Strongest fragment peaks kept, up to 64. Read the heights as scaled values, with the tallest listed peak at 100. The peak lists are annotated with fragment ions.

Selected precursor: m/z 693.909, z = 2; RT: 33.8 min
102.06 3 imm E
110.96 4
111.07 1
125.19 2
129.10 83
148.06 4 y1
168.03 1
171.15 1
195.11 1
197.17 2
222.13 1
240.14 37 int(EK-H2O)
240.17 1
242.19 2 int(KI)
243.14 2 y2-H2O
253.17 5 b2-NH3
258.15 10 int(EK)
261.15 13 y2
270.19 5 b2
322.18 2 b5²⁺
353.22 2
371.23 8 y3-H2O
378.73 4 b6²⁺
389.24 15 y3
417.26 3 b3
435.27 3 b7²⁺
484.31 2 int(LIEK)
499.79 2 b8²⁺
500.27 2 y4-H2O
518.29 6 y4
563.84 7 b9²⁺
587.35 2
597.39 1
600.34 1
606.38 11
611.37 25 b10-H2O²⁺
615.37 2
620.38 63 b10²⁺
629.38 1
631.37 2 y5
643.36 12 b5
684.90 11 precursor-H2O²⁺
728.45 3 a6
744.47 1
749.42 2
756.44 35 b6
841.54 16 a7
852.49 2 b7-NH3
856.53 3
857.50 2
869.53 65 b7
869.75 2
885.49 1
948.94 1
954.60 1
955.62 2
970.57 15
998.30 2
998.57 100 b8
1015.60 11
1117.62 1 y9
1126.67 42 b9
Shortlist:
1. IRFPELIEKIE, probability 99%
Chemical formula: C65H107N15O18; Bonds covered: 8 of 10; Protein's organism: Methanococcus maripaludis; Precursor neutral mass: 1385.803 Da; Stretches of unproven order: I1-R2, P4-E5

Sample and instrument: The study's record names Nitratidesulfovibrio vulgaris str. Hildenborough and Methanococcus maripaludis S2. Experimental condition: material: whole cells; medium: CCMA medium, anaerobic, 37 °C; time: stationary phase. Digestion: trypsin. Spectra from Orbitrap Exploris 480, fragmentation method HCD.